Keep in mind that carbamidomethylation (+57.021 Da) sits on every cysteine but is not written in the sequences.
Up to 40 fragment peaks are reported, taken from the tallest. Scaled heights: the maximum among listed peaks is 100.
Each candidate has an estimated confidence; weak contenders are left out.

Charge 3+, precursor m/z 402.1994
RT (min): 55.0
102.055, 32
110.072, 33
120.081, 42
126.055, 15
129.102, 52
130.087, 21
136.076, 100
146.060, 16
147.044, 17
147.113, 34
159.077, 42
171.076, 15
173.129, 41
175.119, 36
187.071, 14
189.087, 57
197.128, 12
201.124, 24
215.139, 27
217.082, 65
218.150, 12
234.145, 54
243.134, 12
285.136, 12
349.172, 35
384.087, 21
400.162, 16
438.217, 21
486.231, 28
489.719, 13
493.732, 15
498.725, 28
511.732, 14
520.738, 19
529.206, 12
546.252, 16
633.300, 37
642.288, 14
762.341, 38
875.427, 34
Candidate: LSELEFHN(deam)SK
Estimated probability: 99%
Theoretical neutral mass: 1203.5772 Da
Precursor mass error: -0.7 ppm
Protein: Periplakin (PPL, O60437)
Location: 1544-1553
Residues whose order the peaks leave open: none
Ion assignments:
- y1, 147.11
- y2, 234.15
- y3, 349.17
- y4, 486.23
- y5, 633.30
- y6, 762.34
- y7, 875.43
- y7^2, 438.22
- y9^2, 546.25
- b2, 201.12
- y1-H2O, 129.10
- y1-NH3, 130.09
- y8-H2O^2, 493.73
- b9-H2O^2, 520.74
- a2, 173.13
- internal SE-CO, 189.09
- internal EL-CO, 215.14
- internal SE, 217.08
- internal EL, 243.13
- internal FH, 285.14
- internal FHN(deam), 400.16
- internal EFHN(deam), 529.21
- E immonium, 102.06
- H immonium, 110.07
- F immonium, 120.08

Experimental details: The sample was prepared from Homo sapiens. The sample: material: saliva; clinical group: healthy; fraction: 6. Digest: trypsin. The fragmentation method was HCD.